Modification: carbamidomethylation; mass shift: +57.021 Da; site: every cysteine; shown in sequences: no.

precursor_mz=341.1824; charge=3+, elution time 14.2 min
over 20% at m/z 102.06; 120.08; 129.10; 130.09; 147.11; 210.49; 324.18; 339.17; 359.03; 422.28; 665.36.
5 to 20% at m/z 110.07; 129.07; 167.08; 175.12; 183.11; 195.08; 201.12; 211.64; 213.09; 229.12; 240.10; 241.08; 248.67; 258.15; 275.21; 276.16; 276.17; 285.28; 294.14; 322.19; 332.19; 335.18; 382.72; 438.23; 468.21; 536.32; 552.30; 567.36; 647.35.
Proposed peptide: QEVENFKK (confident, 99%)
Modifications: none; Formula: C45H72N12O15; Monoisotopic mass: 1020.5240 Da; Explained intensity: 64%; Bonds covered: 6 of 7; Measured neutral mass: 1020.525 Da; Residues whose order the peaks leave open: Q1-E2
Identified fragments:
y1 147.11
y2 275.21
y3 422.28
y3^2 211.64
y4 536.32
y5 665.36
y6^2 382.72
y1-H2O 129.10
y1-NH3 130.09
y5-H2O 647.35
y5-H2O^2 324.18
y7-H2O^2 438.23
b2-H2O 240.10
b2-NH3 241.08
b3-H2O 339.17
b4-H2O 468.21
prec-H2O^3 335.18
EV-CO internal 201.12
EV internal 229.12
FK internal 276.17
imm. E 102.06
imm. F 120.08

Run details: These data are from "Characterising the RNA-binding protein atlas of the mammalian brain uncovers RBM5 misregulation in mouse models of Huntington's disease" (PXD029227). Derived from Mus musculus. Recorded for this sample: material: brain hemisphere dissociated cells; genotype: wild type (R6/2 littermate); treatment: UV cross-linked (254 nm); extract: oligo(dT) pull-down of RNA-bound peptides; method: Q Exactive HF, C18 nanoLC, DDA. Enzymatic digestion was performed using trypsin. For these spectra the fragmentation method was HCD.